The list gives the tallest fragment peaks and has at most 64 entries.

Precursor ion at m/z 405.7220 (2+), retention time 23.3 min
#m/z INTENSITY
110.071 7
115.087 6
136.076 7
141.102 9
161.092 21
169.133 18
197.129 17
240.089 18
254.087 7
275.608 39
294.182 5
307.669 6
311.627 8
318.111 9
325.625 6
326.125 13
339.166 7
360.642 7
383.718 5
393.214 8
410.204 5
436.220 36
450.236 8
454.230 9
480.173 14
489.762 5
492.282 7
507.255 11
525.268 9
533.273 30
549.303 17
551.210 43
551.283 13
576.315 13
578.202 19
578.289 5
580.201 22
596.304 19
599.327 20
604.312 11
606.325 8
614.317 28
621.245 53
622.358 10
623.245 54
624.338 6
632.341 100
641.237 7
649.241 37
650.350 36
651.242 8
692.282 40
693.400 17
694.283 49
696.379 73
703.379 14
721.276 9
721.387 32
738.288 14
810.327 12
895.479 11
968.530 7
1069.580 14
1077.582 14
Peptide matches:
1. VPPPTGTAA, very high
Molecular formula: C36H59N9O12
Theoretical neutral mass: 809.4283 Da
Mass error: +1.4 ppm
Backbone bonds with an ion: 6 of 8
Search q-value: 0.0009
Source protein: Protein capicua homolog (CIC, Q96RK0)
Protein positions: 2446-2454
Species: Homo sapiens
Measured neutral mass: 809.429 Da
Residues the ladder does not order: V1-P2, P4-T5
Fragment annotation: 161.092 (y2), 614.317 (y7), 197.129 (b2), 294.182 (b3), 492.282 (b5), 549.303 (b6), 650.350 (b7), 721.387 (b8), 596.304 (y7-H2O), 632.341 (b7-H2O), 703.379 (b8-H2O), 169.133 (a2), 622.358 (a7), 393.214 (internal PPPT), 450.236 (internal PPPTG), 454.230 (internal PPTGT), 525.268 (internal PPTGTA), 551.283 (internal PPPTGT)

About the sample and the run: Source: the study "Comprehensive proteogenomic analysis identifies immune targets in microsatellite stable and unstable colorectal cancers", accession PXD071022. The sample is from Homo sapiens. Keep in mind that nobody digested this sample with a protease before measuring it. Instrument: Orbitrap Ascend.